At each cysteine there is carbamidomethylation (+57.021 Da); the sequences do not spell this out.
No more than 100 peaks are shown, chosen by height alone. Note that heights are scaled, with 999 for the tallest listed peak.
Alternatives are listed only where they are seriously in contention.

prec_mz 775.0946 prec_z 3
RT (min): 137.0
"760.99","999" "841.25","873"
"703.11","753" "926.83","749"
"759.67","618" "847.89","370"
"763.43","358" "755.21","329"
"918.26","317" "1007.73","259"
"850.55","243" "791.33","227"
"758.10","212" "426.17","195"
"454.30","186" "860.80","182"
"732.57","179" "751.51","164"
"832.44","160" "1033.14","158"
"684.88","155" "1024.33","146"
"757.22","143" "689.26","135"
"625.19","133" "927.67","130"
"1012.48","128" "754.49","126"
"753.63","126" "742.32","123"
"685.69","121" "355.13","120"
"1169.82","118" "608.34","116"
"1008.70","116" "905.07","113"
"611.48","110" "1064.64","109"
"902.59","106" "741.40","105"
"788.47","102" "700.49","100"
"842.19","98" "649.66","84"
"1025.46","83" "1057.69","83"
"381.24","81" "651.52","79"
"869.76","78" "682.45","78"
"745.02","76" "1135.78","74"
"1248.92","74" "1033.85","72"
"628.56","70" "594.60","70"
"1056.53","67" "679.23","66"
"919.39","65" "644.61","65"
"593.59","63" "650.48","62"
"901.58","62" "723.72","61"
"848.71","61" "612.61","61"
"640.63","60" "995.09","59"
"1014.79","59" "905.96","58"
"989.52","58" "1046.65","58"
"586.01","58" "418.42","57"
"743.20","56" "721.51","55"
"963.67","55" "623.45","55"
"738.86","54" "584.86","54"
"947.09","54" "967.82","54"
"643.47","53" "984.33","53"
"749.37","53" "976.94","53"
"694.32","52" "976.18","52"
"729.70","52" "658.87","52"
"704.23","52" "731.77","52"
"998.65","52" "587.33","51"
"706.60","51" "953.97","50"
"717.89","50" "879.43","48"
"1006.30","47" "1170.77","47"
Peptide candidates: {"EENVK[+43.0058]YIRLQFTDILGTIK": "90%"}
PTMs: carbamylation on K5
Chemical formula: C105H171N27O32
Calculated monoisotopic mass: 2322.2583 Da
Matched intensity: 35%
Protein: Glutamine synthetase (glnA, P12425)
Protein's organism: Bacillus subtilis
Neutral mass: 2322.262 Da
Marked peaks:
ion	m/z
y4	418.42
b4-H2O	454.30
y11 2+	625.19
b5	643.47
y6	644.61
y12 2+	703.11
b11 2+ or y18 3+	732.57
y7 or y13 2+	759.67
b6-H2O	788.47
y14 2+	841.25
y8	860.80
b7-H2O	901.58
b7-NH3	902.59
y15 2+	926.83
y16 2+	976.18
y9	1007.73
y9 13C	1008.70
b8-H2O	1057.69
y10	1135.78
y11	1248.92

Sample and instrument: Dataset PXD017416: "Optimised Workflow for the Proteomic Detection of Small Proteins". Organism: Bacillus subtilis subsp. subtilis str. 168. Experimental condition: strain: 168 trp+; material: cells; extract: Lys-C digest; method: LTQ Orbitrap Elite, CID. Precursor fragmentation: CID. Fragment tolerance: 0.5 m/z.